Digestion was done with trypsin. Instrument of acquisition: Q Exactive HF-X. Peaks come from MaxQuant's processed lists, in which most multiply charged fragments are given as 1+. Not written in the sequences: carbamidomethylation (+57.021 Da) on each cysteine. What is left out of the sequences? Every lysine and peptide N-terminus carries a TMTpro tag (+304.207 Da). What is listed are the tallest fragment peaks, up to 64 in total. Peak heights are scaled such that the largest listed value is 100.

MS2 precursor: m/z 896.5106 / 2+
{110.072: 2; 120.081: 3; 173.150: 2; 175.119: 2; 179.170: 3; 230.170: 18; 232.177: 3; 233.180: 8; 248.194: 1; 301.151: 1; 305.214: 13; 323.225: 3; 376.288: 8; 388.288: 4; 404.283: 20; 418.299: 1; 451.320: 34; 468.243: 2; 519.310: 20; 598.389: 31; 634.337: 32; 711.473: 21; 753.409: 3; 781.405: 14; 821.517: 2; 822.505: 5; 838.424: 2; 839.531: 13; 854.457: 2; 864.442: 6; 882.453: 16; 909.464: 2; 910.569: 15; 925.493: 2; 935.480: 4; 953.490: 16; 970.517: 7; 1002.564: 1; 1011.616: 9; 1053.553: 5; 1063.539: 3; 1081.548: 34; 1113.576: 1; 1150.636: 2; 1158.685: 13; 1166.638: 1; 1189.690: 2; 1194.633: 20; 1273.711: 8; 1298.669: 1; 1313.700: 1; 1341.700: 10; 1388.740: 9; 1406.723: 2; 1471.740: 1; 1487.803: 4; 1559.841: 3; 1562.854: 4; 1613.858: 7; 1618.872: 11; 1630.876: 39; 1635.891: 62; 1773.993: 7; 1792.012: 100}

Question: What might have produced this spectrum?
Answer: VDDFTAQLFK, probability 0.99

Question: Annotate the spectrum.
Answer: imm(F) 120.081, int. TAQ 301.151, intact tag 305.214, a1 376.288, b1 404.283, y1 451.320, b2 519.310, y2 598.389, b3 634.337, y3 711.473, a4 753.409, b4 781.405, y4-H2O 821.517, y4-NH3 822.505, y4 839.531, a5 854.457, b5-H2O 864.442, b5 882.453, y5 910.569, a6 925.493, b6-H2O 935.480, b6 953.490, y6 1011.616, a7 1053.553, b7-H2O 1063.539, b7 1081.548, y7 1158.685, a8 1166.638, b8 1194.633, y8 1273.711, a9 1313.700, b9 1341.700, y9 1388.740, p 1792.012

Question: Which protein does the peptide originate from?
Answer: Glutathione synthetase (GSS, A0A9F5IWY5), residues 96 to 105.